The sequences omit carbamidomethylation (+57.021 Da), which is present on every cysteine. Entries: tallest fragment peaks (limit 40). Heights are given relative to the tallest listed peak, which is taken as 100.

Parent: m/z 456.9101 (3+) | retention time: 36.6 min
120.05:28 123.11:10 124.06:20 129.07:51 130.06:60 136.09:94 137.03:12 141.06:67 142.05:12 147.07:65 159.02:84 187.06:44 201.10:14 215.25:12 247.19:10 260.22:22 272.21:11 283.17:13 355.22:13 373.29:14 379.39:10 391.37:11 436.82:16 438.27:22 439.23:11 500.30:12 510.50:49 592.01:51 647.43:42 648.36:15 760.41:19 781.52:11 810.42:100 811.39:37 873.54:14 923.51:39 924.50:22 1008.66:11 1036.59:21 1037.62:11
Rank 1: GEYFDRLDILK
Confidence: 0.60
Not ruled out: GEYFDRLDLLK (prob. 0.35)
Ion assignments (best match): 147.07 is y1 | 260.22 is y2 | 373.29 is y3 | 379.39 is y6 2+ | 436.82 is y7 2+ | 510.50 is y8 2+ | 592.01 is y9 2+ | 438.27 is y10 3+ | 187.06 is b2 | 129.07 is y1-H2O | 355.22 is y3-H2O | 159.02 is a2 | 120.05 is imm F | 136.09 is imm Y

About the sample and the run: In terms of species, the sample is from Buchnera aphidicola str. APS (Acyrthosiphon pisum). Recorded for this sample: strain: APS (symbiont of Acyrthosiphon pisum); material: Buchnera cells isolated from pea aphids; host: Acyrthosiphon pisum line LSR1, 4th instar. Protease used: trypsin. For these measurements the instrument was Orbitrap Fusion. Low-resolution MS/MS; allow 0.5 m/z on fragment masses.